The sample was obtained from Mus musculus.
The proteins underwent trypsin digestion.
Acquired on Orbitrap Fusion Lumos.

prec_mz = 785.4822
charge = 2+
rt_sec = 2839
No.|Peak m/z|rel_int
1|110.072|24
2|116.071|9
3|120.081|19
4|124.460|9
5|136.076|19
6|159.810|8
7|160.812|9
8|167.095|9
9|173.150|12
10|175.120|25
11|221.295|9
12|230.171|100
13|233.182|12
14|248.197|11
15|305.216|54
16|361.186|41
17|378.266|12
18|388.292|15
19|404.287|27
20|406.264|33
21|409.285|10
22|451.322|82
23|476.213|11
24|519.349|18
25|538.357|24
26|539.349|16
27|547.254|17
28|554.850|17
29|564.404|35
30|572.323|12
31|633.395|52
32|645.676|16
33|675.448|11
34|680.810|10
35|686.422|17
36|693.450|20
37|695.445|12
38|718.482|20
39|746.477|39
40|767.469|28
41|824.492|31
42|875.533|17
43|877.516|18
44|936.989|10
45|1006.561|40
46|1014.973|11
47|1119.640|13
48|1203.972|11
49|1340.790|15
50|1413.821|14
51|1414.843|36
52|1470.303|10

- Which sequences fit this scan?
  [TMTpro]-VTLQEMLK[TMTpro] (confidence 95%)

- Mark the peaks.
  305.22 cleaved tag
404.29 b1+
451.32 y1+
564.40 y2+
695.45 y3+
718.48 a4+
746.48 b4+
824.49 y4+
875.53 b5+
1006.56 b6+
1119.64 b7+